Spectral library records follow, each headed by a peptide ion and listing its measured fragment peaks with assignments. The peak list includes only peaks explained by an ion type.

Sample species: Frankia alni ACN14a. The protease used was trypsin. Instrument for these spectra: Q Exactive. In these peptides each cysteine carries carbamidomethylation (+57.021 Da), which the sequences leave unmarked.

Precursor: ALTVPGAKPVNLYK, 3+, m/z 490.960
129.102[40] y1-H2O; 130.087[9] y1-NH3; 136.076[17] imm(Y)
147.113[15] y1; 155.081[12] int(PG); 157.134[83] a2
169.134[10] int(VP-CO); 173.129[47] int(TV-CO); 183.113[4] int(TV-H2O)
185.129[29] b2; 187.144[52] int(LT-CO); 197.129[9] int(VP)
200.140[9] int(AK); 201.124[17] int(TV); 215.139[11] int(LT)
226.119[18] int(PGA); 254.150[4] int(VPG); 268.166[15] b3-H2O
286.177[9] b3; 310.177[12] y2; 311.172[7] int(PVN)
354.214[14] int(PGAK); 367.235[5] b4-H2O; 424.256[7] int(PVNL)
495.293[6] y9++; 537.303[5] y4; 543.819[100] y10++
593.352[6] y11++; 643.876[3] y12++; 733.425[36] y6
861.522[4] y7; 932.564[4] y8; 989.580[8] y9
1086.629[19] y10
Confidence: 0.99

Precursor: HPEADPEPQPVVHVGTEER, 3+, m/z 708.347
169.134[14] int(PV-CO); 175.119[15] y1; 197.129[15] int(PV)
198.123[12] int(PQ-CO); 199.108[10] int(PE-CO); 209.138[6] int(VH-CO)
226.119[51] int(PQ); 227.102[20] int(PE); 235.119[49] b2
237.135[10] int(VH); 296.195[6] int(PVV); 304.161[19] y2
346.152[17] b3-H2O; 413.166[26] int(PEAD); 414.209[19] y7++
422.242[4] int(PQPV); 433.253[5] int(PVVH); 463.738[14] y8++
550.228[26] b5; 561.799[43] y10++; 591.273[44] y5
639.261[10] int(PEADPE); 674.356[33] y12++; 690.342[41] y6
702.342[21] prec-H2O+++; 717.341[6] b13++; 758.311[33] b7-H2O
776.322[67] b7; 787.404[26] y14++; 827.401[55] y7
926.469[46] y8; 983.417[22] b9-H2O; 1001.433[30] b9
1025.541[10] y9; 1122.590[100] y10; 1296.617[7] b12
1347.700[16] y12
Confidence: 0.90

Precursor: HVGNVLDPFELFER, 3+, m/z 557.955
120.081[36] imm(F); 175.119[43] y1; 185.092[13] int(DP-CO)
201.123[8] int(LD-CO); 209.140[29] a2; 213.087[5] int(DP)
217.134[40] int(PF-CO); 229.118[19] int(LD); 237.135[37] b2
245.129[15] int(PF); 249.123[4] int(FE-CO); 271.140[5] int(VGN)
277.119[8] int(FE); 287.135[4] y2-NH3; 304.161[8] y2
374.170[14] int(PFE); 408.199[36] b4; 416.718[4] b8++
451.230[24] y3; 469.243[24] y7++; 479.274[28] a5
507.268[100] b5; 564.314[42] y4; 592.355[5] a6
620.356[11] b6; 675.346[9] y5-H2O; 693.358[60] y5
735.379[54] b7; 840.426[48] y6; 920.445[4] y7-NH3
937.479[80] y7; 1052.504[17] y8
Confidence: 0.99

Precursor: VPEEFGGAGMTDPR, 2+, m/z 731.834
120.081[2] imm(F); 169.134[4] a2; 175.119[7] y1
197.129[5] b2; 199.108[4] int(PE-CO); 227.103[9] int(PE)
254.161[2] y2-H2O; 255.145[3] y2-NH3; 259.090[1] int(EE)
272.172[100] y2; 326.172[3] b3; 356.145[11] int(PEE)
427.220[1] a4; 455.214[5] b4; 503.213[4] int(PEEF)
574.288[3] a5; 602.282[2] b5; 676.308[3] y6
682.301[4] y13++; 747.342[1] y7; 787.362[2] b8
804.366[3] y8; 861.389[10] y9; 1008.457[7] y10
1137.498[4] y11; 1173.487[1] b12-H2O; 1191.498[5] b12
1266.542[4] y12
Confidence: 0.99

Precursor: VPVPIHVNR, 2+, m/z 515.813
72.081[31] imm(V); 86.097[19] imm(L/I); 87.056[5] imm(N)
110.071[7] imm(H); 169.134[63] a2; 175.120[11] y1
183.149[9] int(PI-CO); 197.128[89] b2; 211.144[5] int(PI)
263.148[17] y4++; 296.197[10] b3; 319.690[3] y5++
368.217[72] y6++; 388.230[7] y3; 417.751[6] y7++
466.278[5] y8++; 525.290[19] y4; 638.372[7] y5
718.397[4] y6-NH3; 735.429[100] y6; 834.503[13] y7
931.552[6] y8
Confidence: 0.99

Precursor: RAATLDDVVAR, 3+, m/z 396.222
86.097[77] imm(L/I); 88.040[20] imm(D); 112.087[7] imm(R-NH3)
143.118[6] int(VA-CO); 157.108[5] y1-H2O; 158.092[10] y1-NH3
171.113[7] int(VA); 175.119[58] y1; 187.108[23] int(DV-CO)
215.103[6] int(DV); 229.132[13] y2-NH3; 231.061[9] int(DD)
246.156[36] y2; 299.182[8] b3; 328.199[5] y3-NH3
330.129[4] int(DDV); 345.225[100] y3; 372.236[10] a4
382.220[23] b4-H2O; 400.230[56] b4; 444.294[28] y4
485.319[16] a5; 513.316[27] b5; 559.321[27] y5
628.342[19] b6; 656.339[3] y6-H2O; 674.346[19] y6
743.369[59] b7
Confidence: 0.99